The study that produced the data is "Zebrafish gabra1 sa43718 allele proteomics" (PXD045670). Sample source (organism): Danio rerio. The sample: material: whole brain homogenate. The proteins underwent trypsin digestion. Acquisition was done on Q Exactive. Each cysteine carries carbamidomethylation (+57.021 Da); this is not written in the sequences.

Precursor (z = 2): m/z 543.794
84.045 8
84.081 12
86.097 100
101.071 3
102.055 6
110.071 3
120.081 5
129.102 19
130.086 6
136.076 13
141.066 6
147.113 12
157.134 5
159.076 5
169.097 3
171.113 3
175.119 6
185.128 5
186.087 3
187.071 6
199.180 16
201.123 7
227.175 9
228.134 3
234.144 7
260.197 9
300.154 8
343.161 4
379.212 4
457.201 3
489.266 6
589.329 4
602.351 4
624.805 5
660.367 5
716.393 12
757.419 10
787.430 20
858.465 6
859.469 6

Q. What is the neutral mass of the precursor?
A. 1085.573 Da = 2 × (m/z − 1.00728).

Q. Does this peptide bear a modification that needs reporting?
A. Negative.

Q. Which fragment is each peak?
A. 147.113 y1 +K; 260.197 y2 +I; 489.266 y4 +ND; 602.351 y5 +L; 716.393 y6 +N; 787.430 y7 +A; 187.071 b2 +AD; 300.154 b3 +I; 129.102 y1-H2O; 130.086 y1-NH3; 159.076 a2; 157.134 IA-CO internal; 185.128 IA internal; 186.087 AN internal; 228.134 NL internal; 343.161 LND internal; 457.201 NLND internal; 84.081 immonium K-NH3; 86.097 immonium L/I

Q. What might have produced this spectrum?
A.
* ADIANLNDIK - confident
Likely interfering peptide: LITPAVVSER/2 at m/z 542.82, with 175.119 y1; 227.175 b2; 589.329 y5; 660.367 y6; 757.419 y7; 858.465 y8